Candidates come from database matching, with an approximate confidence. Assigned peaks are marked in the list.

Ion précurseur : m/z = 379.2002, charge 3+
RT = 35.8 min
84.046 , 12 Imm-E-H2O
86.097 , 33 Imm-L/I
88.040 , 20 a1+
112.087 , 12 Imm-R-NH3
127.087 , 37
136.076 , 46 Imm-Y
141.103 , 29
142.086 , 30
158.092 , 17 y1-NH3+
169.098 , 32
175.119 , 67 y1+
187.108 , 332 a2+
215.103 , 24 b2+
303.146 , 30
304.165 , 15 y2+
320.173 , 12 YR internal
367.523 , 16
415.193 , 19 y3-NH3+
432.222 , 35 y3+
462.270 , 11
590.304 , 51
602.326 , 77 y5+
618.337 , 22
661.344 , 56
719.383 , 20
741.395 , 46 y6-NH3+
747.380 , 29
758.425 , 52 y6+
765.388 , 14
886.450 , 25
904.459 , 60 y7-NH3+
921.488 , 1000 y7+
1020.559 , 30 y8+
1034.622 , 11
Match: DVYRGLQER
Match confidence: 99%
Alternatives: none
PTMs: none; Calculated mass: 1134.5782 Da; Bonds covered: 7 of 8; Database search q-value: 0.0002; From protein: N-alpha-acetyltransferase 15, NatA auxiliary subunit (NAA15, Q9BXJ9); Species: Homo sapiens; Order not fixed by the main ion series: G5-L6

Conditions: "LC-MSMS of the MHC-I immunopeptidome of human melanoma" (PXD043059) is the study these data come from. Organism of origin: Homo sapiens. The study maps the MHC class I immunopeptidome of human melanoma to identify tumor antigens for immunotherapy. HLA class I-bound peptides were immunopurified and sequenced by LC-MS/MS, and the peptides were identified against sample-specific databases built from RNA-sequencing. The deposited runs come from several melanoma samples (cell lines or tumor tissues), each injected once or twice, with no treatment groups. The sample: extract: MHC class I immunoprecipitated peptides. Keep in mind that nobody digested this sample with a protease before measuring it. Measurements were performed with orbitrap as the instrument.